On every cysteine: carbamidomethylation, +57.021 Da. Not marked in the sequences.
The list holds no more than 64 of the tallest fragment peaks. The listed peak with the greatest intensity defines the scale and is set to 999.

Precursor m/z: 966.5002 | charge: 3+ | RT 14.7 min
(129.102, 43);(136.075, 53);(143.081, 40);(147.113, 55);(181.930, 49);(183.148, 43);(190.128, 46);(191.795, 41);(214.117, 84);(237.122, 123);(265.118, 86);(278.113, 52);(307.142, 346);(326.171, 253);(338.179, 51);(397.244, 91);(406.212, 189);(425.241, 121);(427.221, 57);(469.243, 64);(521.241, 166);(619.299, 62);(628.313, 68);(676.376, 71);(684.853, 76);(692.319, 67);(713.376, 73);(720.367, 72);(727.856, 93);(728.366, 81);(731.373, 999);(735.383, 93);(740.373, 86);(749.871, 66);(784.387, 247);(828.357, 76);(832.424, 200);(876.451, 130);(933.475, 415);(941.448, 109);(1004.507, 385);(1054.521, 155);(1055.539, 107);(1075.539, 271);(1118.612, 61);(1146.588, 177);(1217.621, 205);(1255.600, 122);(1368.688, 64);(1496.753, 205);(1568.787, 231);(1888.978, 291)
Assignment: TYNPQSHIISGGLAGALAAAATTPLDVCK 0.99
Formula: C126H205N35O41S
Monoisotopic mass: 2896.4753 Da
Precursor error: +1.2 ppm
Share of listed intensity explained: 81%
Bonds covered: 20 of 28
Neutral mass: 2896.479 Da
Explained peaks:
y1-H2O: 129.10
Y immonium: 136.08
internal AA: 143.08
y1: 147.11
internal AAA: 214.12
a2: 237.12
b2: 265.12
internal YN: 278.11
y2: 307.14
internal PLD: 326.17
internal SHI: 338.18
y3: 406.21
internal PLDV: 425.24
internal TPLD: 427.22
y4: 521.24
b12-H2O++: 619.30
b12++: 628.31
internal PQSHII: 676.38
b13++: 684.85
y6-H2O: 713.38
b14++: 720.37
y6: 731.37
b15-NH3++: 740.37
b16++: 784.39
b7: 828.36
y7: 832.42
b18++: 876.45
y8: 933.48
b8: 941.45
y9: 1004.51
b9: 1054.52
y10: 1075.54
y11: 1146.59
y12: 1217.62
b12: 1255.60
b13: 1368.69
b15: 1496.75

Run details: Digestion: trypsin. The spectra were recorded on Orbitrap Fusion Lumos.